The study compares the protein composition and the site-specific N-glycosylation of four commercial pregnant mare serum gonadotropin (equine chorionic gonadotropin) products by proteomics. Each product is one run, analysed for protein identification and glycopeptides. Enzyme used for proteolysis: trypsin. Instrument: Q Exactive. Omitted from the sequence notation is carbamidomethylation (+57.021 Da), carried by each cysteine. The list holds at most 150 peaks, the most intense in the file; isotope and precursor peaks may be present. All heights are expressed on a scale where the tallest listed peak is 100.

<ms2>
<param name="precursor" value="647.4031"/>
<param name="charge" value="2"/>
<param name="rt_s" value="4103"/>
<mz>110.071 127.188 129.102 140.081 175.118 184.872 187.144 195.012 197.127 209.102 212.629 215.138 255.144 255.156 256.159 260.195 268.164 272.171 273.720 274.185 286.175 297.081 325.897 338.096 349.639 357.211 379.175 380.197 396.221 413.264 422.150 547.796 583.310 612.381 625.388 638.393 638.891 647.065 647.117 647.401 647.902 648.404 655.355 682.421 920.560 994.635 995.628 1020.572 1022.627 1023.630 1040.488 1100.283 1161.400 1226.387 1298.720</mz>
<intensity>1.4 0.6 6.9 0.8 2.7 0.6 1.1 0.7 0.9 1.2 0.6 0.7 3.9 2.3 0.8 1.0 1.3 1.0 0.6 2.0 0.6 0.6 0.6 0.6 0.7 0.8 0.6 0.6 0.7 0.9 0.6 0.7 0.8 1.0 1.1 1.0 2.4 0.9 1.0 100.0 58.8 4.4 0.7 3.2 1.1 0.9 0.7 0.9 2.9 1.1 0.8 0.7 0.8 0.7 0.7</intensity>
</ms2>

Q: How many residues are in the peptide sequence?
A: 12 amino acid residues.

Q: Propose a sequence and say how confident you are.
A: LTAAVRPLSLPR (confidence 99%)

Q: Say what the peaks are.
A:
  175.118 y1
  187.144 a2
  197.127 b2-H2O
  215.138 b2
  255.144 y2-NH3
  268.164 b3-H2O
  272.171 y2
  286.175 b3
  357.211 b4
  612.381 b6
  638.393 precursor-H2O^2
  638.891 precursor-NH3^2
  647.401 precursor^2
  647.902 precursor^2 M+1
  648.404 precursor^2 M+2
  682.421 y6
  920.560 y8-NH3
  994.635 a10
  1022.627 b10
  1023.630 b10 M+1

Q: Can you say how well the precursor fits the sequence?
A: Theoretical m/z 647.4037; mass error -0.9 ppm.